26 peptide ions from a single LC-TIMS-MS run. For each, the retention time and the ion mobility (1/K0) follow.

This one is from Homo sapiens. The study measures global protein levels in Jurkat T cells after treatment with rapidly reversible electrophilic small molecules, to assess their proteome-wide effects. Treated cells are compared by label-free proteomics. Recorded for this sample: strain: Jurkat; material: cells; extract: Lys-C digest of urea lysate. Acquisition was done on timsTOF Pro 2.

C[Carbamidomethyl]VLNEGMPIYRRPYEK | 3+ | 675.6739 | 27.7 min | 0.871
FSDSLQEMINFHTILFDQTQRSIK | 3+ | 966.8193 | 44.5 min | 1.138
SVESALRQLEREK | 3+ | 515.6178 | 29.5 min | 0.759
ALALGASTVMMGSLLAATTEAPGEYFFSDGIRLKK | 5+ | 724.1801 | 52.6 min | 0.915
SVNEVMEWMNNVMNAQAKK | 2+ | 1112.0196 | 45.6 min | 1.259
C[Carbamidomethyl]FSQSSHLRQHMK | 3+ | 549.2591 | 15.3 min | 0.803
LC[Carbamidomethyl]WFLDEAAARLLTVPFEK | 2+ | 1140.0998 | 53.5 min | 1.268
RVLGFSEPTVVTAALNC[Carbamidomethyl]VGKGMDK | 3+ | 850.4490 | 40.4 min | 1.094
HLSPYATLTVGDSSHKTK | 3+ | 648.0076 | 22.8 min | 0.945
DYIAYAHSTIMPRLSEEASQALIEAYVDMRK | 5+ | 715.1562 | 48.5 min | 0.960
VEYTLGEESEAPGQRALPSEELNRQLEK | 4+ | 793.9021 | 30.8 min | 0.999
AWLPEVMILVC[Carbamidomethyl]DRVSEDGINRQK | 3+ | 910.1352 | 46.1 min | 1.047
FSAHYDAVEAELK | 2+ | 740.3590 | 28.8 min | 0.980
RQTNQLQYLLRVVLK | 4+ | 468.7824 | 41.6 min | 0.733
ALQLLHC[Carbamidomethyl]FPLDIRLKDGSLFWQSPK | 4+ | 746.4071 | 44.7 min | 0.926
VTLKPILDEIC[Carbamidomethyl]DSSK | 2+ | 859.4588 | 37.4 min | 1.096
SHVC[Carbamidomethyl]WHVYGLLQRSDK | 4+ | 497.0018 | 28.9 min | 0.789
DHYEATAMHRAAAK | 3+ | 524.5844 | 15.3 min | 0.786
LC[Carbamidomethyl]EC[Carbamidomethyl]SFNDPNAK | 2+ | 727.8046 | 22.7 min | 0.948
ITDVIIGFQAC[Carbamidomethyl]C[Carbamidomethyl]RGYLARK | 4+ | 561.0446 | 33.4 min | 0.797
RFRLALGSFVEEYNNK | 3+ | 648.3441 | 35.3 min | 0.865
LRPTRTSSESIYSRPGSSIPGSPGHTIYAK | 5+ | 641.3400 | 24.0 min | 0.925
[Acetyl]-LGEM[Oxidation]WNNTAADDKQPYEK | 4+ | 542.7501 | 21.3 min | 0.822
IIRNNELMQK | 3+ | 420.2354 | 19.9 min | 0.722
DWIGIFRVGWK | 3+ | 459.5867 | 45.7 min | 0.754
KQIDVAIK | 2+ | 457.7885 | 20.3 min | 0.803